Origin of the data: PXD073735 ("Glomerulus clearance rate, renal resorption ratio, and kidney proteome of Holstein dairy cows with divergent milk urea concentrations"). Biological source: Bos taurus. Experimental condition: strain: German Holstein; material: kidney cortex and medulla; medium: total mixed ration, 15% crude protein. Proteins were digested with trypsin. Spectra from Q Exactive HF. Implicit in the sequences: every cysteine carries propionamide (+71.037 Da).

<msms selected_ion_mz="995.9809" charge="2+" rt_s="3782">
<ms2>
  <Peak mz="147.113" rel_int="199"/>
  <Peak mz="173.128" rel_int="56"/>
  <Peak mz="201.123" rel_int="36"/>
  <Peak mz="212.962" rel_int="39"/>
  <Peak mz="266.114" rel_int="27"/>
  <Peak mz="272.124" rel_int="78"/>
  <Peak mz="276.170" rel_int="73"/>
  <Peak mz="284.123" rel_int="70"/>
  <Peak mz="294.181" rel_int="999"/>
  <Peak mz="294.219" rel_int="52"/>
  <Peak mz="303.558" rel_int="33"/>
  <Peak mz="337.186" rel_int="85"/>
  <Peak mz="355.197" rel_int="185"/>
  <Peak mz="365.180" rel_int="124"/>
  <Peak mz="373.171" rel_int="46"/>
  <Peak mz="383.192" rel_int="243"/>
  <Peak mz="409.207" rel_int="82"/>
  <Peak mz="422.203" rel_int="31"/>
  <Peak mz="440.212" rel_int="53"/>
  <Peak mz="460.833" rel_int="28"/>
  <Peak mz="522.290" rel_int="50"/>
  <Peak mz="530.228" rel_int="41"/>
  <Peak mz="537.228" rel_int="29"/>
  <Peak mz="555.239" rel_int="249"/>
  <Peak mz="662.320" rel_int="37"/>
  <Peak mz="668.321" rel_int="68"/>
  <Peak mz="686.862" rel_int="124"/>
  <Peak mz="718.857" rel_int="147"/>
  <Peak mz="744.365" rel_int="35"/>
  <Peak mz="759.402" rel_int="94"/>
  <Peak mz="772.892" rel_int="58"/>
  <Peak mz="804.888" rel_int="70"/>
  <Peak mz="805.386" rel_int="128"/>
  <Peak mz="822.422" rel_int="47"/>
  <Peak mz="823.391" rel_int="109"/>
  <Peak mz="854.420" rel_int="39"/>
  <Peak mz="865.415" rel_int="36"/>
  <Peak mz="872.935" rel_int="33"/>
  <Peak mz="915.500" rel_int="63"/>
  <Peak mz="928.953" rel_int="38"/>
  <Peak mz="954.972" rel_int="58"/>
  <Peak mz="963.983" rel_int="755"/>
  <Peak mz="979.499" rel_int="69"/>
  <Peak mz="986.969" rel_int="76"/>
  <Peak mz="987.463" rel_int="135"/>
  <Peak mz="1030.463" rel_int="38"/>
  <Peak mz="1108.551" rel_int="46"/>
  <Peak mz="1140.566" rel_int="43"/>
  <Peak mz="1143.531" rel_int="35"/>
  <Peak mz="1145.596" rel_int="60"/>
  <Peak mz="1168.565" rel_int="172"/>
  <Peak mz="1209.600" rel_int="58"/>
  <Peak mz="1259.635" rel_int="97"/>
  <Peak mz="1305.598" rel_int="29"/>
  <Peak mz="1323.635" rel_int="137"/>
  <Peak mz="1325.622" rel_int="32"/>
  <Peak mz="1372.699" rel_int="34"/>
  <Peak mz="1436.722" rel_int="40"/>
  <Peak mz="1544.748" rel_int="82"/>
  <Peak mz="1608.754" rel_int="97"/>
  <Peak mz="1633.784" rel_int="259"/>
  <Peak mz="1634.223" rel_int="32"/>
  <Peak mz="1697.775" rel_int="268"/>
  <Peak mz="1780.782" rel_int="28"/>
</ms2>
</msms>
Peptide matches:
1) [Gln->pyro-Glu]-QATVGDINTERPGM[Oxidation]LDFK (confidence 99%)
Mods: cyclisation to pyroglutamate on the N-terminus and oxidation on M14 | Formula: C85H135N23O30S | Calculated monoisotopic mass: 1989.9466 Da | Error: +0.3 ppm | Explained intensity: 89% | Protein: Acyl-CoA-binding protein (DBI, P07107) | Taxon: Bos taurus | Precursor neutral mass: 1989.947 Da
Assignments:
147.113  y1+
173.128  int TV-CO
201.123  int TV
266.114  b3-H2O+
272.124  int VGD
276.170  y2-H2O+
284.123  b3+
294.181  y2+
355.197  a4+
365.180  b4-H2O+
373.171  int TVGD
383.192  b4+
409.207  y3+
422.203  b5-H2O+
440.212  b5+
522.290  y4+
530.228  int PGM[Oxidation]LD
537.228  b6-H2O+
555.239  b6+
662.320  y11++
668.321  b7+
686.862  y12-CH4SO++
718.857  y12++
759.402  y7-CH4SO+
772.892  y14-CH4SO++
804.888  y14++
805.386  y7-H2O+
822.422  y15-CH4SO++
823.391  y7+
854.420  y15++
915.500  y8-CH4SO+
963.983  prec-CH4SO++
979.499  y8+
986.969  prec-H2O++
987.463  prec-NH3++
1108.551  y9+
1140.566  a11+
1145.596  y10-CH4SO+
1168.565  b11+
1209.600  y10+
1259.635  y11-CH4SO+
1305.598  b13-NH3+
1323.635  y11+
1436.722  y12+
1608.754  y14+
1633.784  b16-CH4SO+
1697.775  b16+